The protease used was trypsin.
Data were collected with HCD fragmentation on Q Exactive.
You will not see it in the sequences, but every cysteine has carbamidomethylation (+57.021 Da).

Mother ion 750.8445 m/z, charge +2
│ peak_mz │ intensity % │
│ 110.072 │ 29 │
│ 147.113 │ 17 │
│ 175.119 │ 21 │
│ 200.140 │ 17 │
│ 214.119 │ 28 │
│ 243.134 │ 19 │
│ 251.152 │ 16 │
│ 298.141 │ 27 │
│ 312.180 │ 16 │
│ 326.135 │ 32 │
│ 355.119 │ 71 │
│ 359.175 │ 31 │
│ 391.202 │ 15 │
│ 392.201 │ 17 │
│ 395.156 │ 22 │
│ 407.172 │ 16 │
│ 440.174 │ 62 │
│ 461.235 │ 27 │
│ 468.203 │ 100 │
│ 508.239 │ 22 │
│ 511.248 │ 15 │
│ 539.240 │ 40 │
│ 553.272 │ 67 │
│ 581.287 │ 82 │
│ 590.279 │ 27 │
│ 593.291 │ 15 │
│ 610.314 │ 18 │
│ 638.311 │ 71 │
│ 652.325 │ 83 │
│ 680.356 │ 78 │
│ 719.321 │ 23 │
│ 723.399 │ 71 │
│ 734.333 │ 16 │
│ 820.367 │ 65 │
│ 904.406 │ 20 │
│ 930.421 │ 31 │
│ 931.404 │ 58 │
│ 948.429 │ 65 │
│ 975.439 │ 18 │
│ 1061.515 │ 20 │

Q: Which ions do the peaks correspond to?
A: 147.11 y1 +K, 461.24 y4 +GEQ, 590.28 y5 +E, 719.32 y6 +E, 820.37 y7 +T, 948.43 y8 +Q, 1061.52 y9 +I, 326.14 b3 +[Gln->pyro-Glu]-QDV, 440.17 b4 +N, 930.42 y8-H2O, 931.40 y8-NH3, 298.14 a3

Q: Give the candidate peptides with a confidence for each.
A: {"[Gln->pyro-Glu]-QDVNIQTEEGEQK": "99%"}